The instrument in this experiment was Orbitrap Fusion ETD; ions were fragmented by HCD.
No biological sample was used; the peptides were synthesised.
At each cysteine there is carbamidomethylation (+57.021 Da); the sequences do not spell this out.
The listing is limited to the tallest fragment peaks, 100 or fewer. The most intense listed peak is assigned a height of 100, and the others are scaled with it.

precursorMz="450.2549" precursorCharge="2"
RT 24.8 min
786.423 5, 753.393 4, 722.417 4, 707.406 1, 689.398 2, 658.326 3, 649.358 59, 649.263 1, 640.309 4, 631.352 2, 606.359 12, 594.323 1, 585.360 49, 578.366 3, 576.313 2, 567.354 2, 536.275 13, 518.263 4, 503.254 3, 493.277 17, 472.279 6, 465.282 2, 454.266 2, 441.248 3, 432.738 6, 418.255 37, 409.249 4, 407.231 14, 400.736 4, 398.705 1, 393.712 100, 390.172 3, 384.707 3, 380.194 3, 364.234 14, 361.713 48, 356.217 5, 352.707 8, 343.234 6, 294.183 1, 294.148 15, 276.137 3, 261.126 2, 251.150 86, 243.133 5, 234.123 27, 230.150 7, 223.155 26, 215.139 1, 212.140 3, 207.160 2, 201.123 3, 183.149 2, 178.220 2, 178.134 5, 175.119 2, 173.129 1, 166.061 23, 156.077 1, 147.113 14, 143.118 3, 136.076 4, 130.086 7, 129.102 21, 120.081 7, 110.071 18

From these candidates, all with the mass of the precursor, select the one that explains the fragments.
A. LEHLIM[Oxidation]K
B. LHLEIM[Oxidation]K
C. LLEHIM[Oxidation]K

B, sequence LHLEIM[Oxidation]K. Number of matched b and y ions: 10 for A, 12 for B and 9 for C.

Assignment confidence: firm
Identified fragments:
- imm H, 110.071
- y1-H2O, 129.102
- y1-NH3, 130.086
- y1, 147.113
- internal LE-CO, 215.139
- a2, 223.155
- y2-CH4SO, 230.150
- internal LE, 243.133
- b2, 251.150
- internal IM[Oxidation], 261.126
- y2-H2O, 276.137
- y2, 294.148
- y3-CH4SO, 343.234
- internal LEI, 356.217
- y6-CH4SO++, 361.713
- b3, 364.234
- internal HLE, 380.194
- y6-H2O++, 384.707
- internal EIM[Oxidation], 390.172
- y6++, 393.712
- y3, 407.231
- prec-CH4SO++, 418.255
- prec-H2O++, 441.248
- a4, 465.282
- y4-CH4SO, 472.279
- b4, 493.277
- internal LEIM[Oxidation], 503.254
- y4-H2O, 518.263
- y4, 536.275
- a5, 578.366
- y5-CH4SO, 585.360
- b5, 606.359
- y5-H2O, 631.352
- y5, 649.358
- b6-CH4SO, 689.398
- y6-CH4SO, 722.417
- b6, 753.393
- y6, 786.423